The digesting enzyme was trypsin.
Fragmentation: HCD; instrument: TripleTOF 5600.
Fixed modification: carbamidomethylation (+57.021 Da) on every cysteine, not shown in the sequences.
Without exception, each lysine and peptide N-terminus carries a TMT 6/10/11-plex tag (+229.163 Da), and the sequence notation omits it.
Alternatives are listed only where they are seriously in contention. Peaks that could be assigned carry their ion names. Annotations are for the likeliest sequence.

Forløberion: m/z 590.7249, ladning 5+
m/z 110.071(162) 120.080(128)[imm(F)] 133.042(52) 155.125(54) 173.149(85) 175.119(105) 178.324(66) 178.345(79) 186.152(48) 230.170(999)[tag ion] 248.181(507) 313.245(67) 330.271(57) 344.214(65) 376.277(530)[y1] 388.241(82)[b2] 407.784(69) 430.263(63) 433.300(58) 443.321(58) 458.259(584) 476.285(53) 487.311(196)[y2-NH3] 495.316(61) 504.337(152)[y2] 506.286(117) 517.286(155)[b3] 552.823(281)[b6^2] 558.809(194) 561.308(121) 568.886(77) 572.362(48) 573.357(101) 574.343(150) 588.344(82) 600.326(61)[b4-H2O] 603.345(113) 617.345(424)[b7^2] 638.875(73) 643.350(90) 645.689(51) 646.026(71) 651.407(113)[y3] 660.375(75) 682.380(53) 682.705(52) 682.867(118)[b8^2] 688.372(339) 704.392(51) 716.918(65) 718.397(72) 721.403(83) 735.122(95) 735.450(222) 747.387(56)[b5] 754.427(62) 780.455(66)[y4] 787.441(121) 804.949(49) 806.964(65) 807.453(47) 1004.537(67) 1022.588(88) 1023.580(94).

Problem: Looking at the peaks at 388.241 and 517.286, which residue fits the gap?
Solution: For a gap of 129.045, the match is glutamate (E), with residue mass 129.043.

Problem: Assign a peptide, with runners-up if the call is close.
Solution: SAETEKEMATM[Oxidation]KEEFQK
Confidence: 85%

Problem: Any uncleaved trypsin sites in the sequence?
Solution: Yes; the enzyme missed 2, after K6 and K12.

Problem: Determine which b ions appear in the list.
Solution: b2, b3, b5, b6, b7 and b8.